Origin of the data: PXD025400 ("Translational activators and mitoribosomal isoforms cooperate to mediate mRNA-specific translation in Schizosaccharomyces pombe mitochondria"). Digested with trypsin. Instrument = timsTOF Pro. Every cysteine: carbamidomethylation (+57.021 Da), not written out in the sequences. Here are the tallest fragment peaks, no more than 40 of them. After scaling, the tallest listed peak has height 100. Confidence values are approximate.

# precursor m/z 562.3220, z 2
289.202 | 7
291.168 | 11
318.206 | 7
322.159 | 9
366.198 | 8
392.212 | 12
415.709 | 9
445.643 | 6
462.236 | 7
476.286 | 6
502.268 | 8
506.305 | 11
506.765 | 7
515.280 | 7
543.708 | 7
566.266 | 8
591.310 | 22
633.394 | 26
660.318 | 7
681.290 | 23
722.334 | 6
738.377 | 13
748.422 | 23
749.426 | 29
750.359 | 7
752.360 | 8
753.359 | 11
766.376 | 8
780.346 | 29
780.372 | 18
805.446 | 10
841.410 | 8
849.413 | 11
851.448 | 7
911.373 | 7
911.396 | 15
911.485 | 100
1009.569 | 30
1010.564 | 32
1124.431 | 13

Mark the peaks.
y3+ +GSK = 291.168, y4+ +T = 392.212, y6+ +KI = 633.394, y7+ +D = 748.422, y8+ +Y = 911.485, y9+ +V = 1010.564, y7-NH3++ = 366.198

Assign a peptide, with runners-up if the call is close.
1) LVYDKITGSK (confidence 99%)

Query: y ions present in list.
y3, y4, y6, y7, y8 and y9.

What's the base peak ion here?
The m/z 911.485 peak is y8+, meaning the last 8 residues (YDKITGSK), charge 1+.

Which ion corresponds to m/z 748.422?
You are looking at y7+ at m/z 748.422, which corresponds to the last 7 residues (DKITGSK), charge 1+.